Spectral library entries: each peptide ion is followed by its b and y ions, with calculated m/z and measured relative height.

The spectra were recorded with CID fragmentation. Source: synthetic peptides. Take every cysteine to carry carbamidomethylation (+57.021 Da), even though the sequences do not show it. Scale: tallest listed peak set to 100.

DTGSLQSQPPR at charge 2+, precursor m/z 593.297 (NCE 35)
MZ 175.119 INT 1 [y1]
MZ 217.082 INT 1 [b2]
MZ 272.172 INT 2 [y2]
MZ 274.103 INT 1 [b3]
MZ 356.690 INT 1 [y6++]
MZ 361.135 INT 3 [b4]
MZ 369.224 INT 100 [y3]
MZ 413.233 INT 1 [y7++]
MZ 474.219 INT 7 [b5]
MZ 485.259 INT 8 [y9++]
MZ 497.283 INT 9 [y4]
MZ 535.783 INT 2 [y10++]
MZ 584.315 INT 48 [y5]
MZ 602.278 INT 5 [b6]
MZ 689.310 INT 5 [b7]
MZ 712.374 INT 18 [y6]
MZ 817.369 INT 48 [b8]
MZ 825.458 INT 6 [y7]
MZ 912.490 INT 1 [y8]
MZ 914.421 INT 1 [b9]
MZ 969.511 INT 2 [y9]
MZ 1011.474 INT 1 [b10]

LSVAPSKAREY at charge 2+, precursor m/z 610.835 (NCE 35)
MZ 182.081 INT 1 [y1]
MZ 201.123 INT 2 [b2]
MZ 300.192 INT 6 [b3]
MZ 311.124 INT 1 [y2]
MZ 333.682 INT 1 [y5++]
MZ 342.208 INT 1 [b7++]
MZ 371.229 INT 6 [b4]
MZ 377.198 INT 1 [y6++]
MZ 377.727 INT 1 [b8++]
MZ 425.725 INT 27 [y7++]
MZ 455.777 INT 3 [b9++]
MZ 461.243 INT 31 [y8++]
MZ 467.225 INT 3 [y3]
MZ 468.282 INT 1 [b5]
MZ 510.777 INT 19 [y9++]
MZ 520.298 INT 10 [b10++]
MZ 538.262 INT 9 [y4]
MZ 554.293 INT 22 [y10++]
MZ 555.314 INT 1 [b6]
MZ 666.357 INT 4 [y5]
MZ 683.409 INT 1 [b7]
MZ 753.389 INT 7 [y6]
MZ 754.446 INT 3 [b8]
MZ 850.442 INT 100 [y7]
MZ 910.547 INT 1 [b9]
MZ 921.479 INT 18 [y8]
MZ 1020.547 INT 4 [y9]
MZ 1039.589 INT 1 [b10]
MZ 1107.579 INT 1 [y10]

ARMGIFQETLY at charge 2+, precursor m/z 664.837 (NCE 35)
MZ 228.146 INT 3 [b2]
MZ 265.149 INT 1 [b5++]
MZ 295.165 INT 7 [y2]
MZ 359.186 INT 1 [b3]
MZ 396.213 INT 2 [y3]
MZ 402.713 INT 1 [b7++]
MZ 416.207 INT 1 [b4]
MZ 467.234 INT 1 [b8++]
MZ 517.758 INT 17 [b9++]
MZ 525.255 INT 5 [y4]
MZ 529.292 INT 16 [b5]
MZ 574.300 INT 100 [b10++]
MZ 629.318 INT 1 [y10++]
MZ 653.314 INT 4 [y5]
MZ 676.360 INT 7 [b6]
MZ 800.383 INT 5 [y6]
MZ 804.419 INT 9 [b7]
MZ 913.467 INT 1 [y7]
MZ 933.461 INT 10 [b8]
MZ 970.488 INT 1 [y8]
MZ 1034.509 INT 18 [b9]
MZ 1101.529 INT 3 [y9]
MZ 1147.593 INT 12 [b10]

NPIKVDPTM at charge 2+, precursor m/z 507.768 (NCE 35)
MZ 150.058 INT 11 [y1]
MZ 212.103 INT 9 [b2]
MZ 227.145 INT 2 [b4++]
MZ 251.106 INT 9 [y2]
MZ 325.187 INT 18 [b3]
MZ 334.192 INT 12 [b6++]
MZ 345.678 INT 1 [y6++]
MZ 348.159 INT 38 [y3]
MZ 382.719 INT 4 [b7++]
MZ 402.220 INT 14 [y7++]
MZ 433.243 INT 65 [b8++]
MZ 450.747 INT 100 [y8++]
MZ 453.282 INT 6 [b4]
MZ 463.186 INT 17 [y4]
MZ 552.350 INT 8 [b5]
MZ 562.254 INT 11 [y5]
MZ 667.377 INT 24 [b6]
MZ 690.349 INT 33 [y6]
MZ 764.430 INT 5 [b7]
MZ 803.433 INT 25 [y7]
MZ 865.478 INT 36 [b8]
MZ 900.486 INT 1 [y8]